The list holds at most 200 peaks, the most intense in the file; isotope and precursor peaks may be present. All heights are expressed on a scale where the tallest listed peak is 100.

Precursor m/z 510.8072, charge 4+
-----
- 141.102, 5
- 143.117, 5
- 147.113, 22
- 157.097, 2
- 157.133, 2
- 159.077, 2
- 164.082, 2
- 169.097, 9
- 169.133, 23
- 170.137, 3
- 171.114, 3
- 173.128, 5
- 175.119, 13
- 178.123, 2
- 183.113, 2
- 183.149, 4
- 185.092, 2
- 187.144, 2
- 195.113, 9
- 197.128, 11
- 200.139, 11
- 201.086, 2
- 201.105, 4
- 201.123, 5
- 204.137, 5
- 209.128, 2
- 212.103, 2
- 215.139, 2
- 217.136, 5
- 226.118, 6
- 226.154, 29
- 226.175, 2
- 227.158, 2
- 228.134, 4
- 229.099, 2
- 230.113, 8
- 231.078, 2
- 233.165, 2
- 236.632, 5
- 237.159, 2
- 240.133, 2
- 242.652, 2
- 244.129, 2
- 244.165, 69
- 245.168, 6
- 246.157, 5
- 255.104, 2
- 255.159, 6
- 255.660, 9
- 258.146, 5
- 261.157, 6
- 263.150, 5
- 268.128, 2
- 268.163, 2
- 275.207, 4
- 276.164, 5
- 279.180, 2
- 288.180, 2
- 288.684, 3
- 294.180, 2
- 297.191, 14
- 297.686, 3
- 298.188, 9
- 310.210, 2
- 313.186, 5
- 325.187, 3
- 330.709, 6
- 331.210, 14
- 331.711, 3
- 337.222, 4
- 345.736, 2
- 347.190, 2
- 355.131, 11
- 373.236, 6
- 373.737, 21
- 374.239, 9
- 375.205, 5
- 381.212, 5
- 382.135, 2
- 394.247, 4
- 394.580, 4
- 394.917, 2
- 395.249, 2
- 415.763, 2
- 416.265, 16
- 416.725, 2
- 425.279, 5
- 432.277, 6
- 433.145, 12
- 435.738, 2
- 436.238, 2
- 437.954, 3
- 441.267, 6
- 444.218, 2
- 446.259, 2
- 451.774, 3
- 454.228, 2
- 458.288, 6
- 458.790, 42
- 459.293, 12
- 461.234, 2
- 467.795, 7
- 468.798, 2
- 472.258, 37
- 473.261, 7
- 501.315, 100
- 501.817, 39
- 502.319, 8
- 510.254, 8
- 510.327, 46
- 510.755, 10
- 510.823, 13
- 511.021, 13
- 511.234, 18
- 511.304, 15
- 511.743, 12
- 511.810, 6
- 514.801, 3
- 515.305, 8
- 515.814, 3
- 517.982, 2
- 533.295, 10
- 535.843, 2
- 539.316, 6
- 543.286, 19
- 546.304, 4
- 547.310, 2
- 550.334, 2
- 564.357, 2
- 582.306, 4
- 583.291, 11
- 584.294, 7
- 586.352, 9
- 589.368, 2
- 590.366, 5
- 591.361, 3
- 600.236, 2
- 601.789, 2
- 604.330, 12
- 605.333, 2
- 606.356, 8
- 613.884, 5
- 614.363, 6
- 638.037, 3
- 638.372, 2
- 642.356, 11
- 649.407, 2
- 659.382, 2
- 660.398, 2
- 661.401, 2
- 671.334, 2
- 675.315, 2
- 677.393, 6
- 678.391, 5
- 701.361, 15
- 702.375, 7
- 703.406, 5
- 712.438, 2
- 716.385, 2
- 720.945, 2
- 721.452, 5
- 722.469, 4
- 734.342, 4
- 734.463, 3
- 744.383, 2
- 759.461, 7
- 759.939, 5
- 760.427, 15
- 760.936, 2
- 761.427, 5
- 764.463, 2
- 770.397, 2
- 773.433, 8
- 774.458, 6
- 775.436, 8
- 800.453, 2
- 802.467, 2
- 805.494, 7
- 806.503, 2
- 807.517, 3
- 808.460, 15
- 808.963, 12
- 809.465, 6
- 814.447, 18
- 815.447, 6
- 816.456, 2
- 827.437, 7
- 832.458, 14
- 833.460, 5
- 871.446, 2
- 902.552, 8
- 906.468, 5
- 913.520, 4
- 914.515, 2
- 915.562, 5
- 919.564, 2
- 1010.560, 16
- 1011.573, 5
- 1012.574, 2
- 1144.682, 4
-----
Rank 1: KPAKPPVSPKPVLTQPMPK
Assignment confidence: 99%
Formula: C95H162N24O23S
Mass error: +1.5 ppm
Explained intensity: 27%
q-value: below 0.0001
Protein match: Caskin-1 (CASKIN1, F6QHA2)
Taxon: Macaca mulatta
Observed mass: 2039.200 Da
Residues whose order the peaks leave open: P6-S8
Interpreted peaks:
mz,ion
147.113,y1
244.165,y2
375.205,y3
472.258,y4
236.632,y4^2+
701.361,y6
814.447,y7
913.520,y8
1010.560,y9
759.939,y14^2+
808.460,y15^2+
539.316,y15^3+
638.037,y18^3+
226.154,b2
297.191,b3
805.494,b8
902.552,b9
451.774,b9^2+
613.884,b12^2+
720.945,b14^2+
583.291,y5-NH3
209.128,b2-NH3
279.180,b3-H2O
394.247,b8-H2O^2+
712.438,b14-NH3^2+
294.180,int. PPV
310.210,int. PVL
313.186,int. SPK
381.212,int. PPVS
590.366,int. PAKPPV
606.356,int. PPVSPK
227.158,b2 M+1
245.168,y2 M+1
473.261,y4 M+1
584.294,y5-NH3 M+1
638.372,y18^3+ M+1
806.503,b8 M+1
808.963,y15^2+ M+1
809.465,y15^2+ M+2
815.447,y7 M+1
816.456,y7 M+2

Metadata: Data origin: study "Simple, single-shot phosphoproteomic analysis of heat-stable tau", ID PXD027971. Species in the dataset: Macaca mulatta and Rattus norvegicus. Sample conditions: material: dorsolateral prefrontal cortex; time: 19.5 years of age; age group: aged, low tau phosphorylation; extract: heat-stable fraction, total lysate (unenriched). Digest: trypsin. Instrument = Q Exactive.